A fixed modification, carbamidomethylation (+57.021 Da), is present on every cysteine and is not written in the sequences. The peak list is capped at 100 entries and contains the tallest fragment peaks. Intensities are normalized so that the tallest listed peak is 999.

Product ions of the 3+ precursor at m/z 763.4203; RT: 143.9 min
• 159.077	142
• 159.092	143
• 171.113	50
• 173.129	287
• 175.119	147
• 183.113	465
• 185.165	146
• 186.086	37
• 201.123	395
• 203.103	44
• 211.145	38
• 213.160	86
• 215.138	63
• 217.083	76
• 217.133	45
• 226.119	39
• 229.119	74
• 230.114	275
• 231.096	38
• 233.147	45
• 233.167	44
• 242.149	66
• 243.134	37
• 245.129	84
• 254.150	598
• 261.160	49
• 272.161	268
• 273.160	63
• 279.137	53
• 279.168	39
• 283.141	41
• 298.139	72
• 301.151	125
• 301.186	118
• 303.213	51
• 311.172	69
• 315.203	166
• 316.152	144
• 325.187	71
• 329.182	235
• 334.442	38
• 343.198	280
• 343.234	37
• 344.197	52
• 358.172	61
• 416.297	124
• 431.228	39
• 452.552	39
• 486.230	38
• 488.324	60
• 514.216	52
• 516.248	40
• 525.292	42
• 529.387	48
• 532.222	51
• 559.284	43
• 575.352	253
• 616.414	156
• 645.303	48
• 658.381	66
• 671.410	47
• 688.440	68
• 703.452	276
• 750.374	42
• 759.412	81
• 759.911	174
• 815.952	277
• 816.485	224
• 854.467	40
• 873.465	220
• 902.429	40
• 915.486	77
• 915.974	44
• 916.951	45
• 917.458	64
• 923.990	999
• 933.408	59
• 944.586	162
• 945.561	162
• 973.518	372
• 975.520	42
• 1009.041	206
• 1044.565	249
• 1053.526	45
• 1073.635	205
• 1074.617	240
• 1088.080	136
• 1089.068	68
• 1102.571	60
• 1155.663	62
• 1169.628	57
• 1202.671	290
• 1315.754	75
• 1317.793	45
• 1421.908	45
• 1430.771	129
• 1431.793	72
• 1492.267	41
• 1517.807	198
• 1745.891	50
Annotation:
303.213  y2
416.297  y3
529.387  y4
616.414  y5
703.452  y6
944.586  y8
1073.635  y9
1202.671  y10
1315.754  y11
658.381  y11++
1430.771  y12
1517.807  y13
759.412  y13++
815.952  y14++
873.465  y15++
923.990  y16++
973.518  y17++
1009.041  y18++
1044.565  y19++
1088.080  y20++
201.123  b2
272.161  b3
343.198  b4
915.486  y16-NH3++
183.113  b2-H2O
254.150  b3-H2O
325.187  b4-H2O
173.129  a2
315.203  a4
159.077  internal SA
171.113  internal AV
215.138  internal LE-CO
217.083  internal TD
229.119  internal DL
230.114  internal SAA
242.149  internal QL
243.134  internal LE
298.139  internal VTD-H2O
311.172  internal QLS-H2O
316.152  internal VTD
329.182  internal QLS
Best hit: LSAAVTDLSDLEEQLSSILRK (99%)
Modified residues: none
Chemical formula: C98H170N26O36
Calculated mass: 2287.2271 Da
Matched intensity: 66%
Bond coverage: 18 of 20
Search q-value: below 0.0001
Precursor neutral mass: 2287.239 Da
Order taken from the database: Q14-L15, R20-K21

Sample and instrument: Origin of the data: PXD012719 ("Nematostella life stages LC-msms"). This one is from Nematostella vectensis. Enzymatic digestion was performed using trypsin. The peptide ions were fragmented by HCD; the mass spectrometer was Q Exactive.